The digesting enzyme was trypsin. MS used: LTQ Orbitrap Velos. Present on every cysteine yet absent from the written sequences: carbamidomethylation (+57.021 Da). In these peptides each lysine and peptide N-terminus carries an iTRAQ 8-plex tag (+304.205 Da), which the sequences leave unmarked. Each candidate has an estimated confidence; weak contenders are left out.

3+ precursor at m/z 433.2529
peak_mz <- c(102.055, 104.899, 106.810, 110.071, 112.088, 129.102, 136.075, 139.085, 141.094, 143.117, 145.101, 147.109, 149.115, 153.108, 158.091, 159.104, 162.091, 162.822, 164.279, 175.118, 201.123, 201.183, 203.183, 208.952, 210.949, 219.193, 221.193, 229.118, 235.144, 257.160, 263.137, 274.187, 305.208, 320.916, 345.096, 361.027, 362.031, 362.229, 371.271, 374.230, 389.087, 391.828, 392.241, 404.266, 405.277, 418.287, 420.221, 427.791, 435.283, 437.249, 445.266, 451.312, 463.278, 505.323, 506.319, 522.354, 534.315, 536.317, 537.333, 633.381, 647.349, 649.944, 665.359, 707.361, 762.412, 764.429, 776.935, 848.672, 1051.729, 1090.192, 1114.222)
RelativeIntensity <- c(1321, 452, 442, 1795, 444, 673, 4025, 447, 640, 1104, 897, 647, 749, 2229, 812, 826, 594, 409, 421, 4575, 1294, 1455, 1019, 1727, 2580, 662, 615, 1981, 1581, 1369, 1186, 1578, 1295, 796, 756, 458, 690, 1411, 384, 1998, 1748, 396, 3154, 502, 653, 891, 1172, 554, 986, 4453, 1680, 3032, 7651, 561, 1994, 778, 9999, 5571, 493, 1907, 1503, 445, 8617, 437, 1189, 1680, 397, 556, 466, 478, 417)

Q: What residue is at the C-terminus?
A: R, arginine.

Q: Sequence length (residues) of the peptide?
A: It contains 9 residues.

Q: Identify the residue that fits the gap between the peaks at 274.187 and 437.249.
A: The residue mass of tyrosine (Y) is 163.063, which matches the gap of 163.062.

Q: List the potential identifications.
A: {"SAAVEVYVR": "confident"}

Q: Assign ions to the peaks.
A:
ion	m/z
b3	534.315
y5	665.359
b2	463.278
y4	536.317
y1	175.118
y3	437.249
Imm-Y	136.075
b1	392.241
a3	506.319
int. VE	229.118
b4	633.381
b2-H2O	445.266
y6	764.429
int. VY-CO	235.144
y2	274.187
y5-H2O	647.349
y2-NH3	257.160
Imm-E	102.055
int. VE-CO	201.123
int. VY	263.137
y3-NH3	420.221
a2	435.283
y1-NH3	158.091
Imm-R-NH3	112.088

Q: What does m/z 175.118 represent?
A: The peak at m/z 175.118 belongs to y1, i.e. the last residue (R), charge 1+.

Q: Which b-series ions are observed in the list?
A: b1, b2, b3 and b4.

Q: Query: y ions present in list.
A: y1, y2, y3, y4, y5 and y6.